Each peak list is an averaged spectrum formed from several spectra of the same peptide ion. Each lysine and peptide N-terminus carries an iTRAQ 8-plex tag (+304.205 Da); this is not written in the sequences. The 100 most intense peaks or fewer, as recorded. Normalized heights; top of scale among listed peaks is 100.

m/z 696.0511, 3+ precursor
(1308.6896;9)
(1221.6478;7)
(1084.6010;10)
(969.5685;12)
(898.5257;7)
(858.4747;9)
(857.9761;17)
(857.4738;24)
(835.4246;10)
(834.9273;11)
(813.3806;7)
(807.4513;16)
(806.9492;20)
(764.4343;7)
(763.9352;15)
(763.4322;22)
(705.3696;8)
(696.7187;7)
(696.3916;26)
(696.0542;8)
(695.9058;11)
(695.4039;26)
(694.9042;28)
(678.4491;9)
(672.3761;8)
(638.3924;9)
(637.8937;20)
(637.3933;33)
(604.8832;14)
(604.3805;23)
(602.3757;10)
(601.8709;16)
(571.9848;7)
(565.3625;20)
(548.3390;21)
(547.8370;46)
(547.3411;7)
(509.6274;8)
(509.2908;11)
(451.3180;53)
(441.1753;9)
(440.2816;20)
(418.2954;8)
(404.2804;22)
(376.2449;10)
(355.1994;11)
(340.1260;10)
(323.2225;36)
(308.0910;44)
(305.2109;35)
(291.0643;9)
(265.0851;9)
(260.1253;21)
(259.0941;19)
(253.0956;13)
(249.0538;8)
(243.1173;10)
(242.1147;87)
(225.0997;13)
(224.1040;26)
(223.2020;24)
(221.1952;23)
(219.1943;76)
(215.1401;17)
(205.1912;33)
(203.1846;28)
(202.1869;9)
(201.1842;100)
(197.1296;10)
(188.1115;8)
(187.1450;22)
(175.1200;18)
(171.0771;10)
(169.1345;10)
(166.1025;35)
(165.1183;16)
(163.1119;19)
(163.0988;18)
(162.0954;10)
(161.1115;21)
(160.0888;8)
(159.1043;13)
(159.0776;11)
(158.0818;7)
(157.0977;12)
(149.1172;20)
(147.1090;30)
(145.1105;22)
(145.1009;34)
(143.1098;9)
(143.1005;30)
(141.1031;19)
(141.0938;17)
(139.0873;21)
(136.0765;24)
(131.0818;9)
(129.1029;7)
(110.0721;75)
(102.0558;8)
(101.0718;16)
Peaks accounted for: immonium H at 110.0721 | immonium Y at 136.0765 | cleaved tag at 305.2109 | b1 at 376.2449 | y1 at 451.3180 | y2 at 565.3625 | y3 at 678.4491 | parent³⁺ at 696.0542 | y10²⁺ at 705.3696 | y5 at 898.5257 | y6 at 969.5685 | y7 at 1084.6010 | y8 at 1221.6478 | y9 at 1308.6896
Call: ASTITSHDAGYINK (0.90)
Chemical formula: C77[13C]14H148N24[15N]2O29 | Calculated mass: 2085.1316 Da | Protein: Formate acetyltransferase 1 (pflB, P09373) | Position in protein: 79-92 | Taxon: Escherichia coli | Stretches of unproven order: S2-I4, G10-Y11

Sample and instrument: Derived from Escherichia coli. Precursors were fragmented using HCD.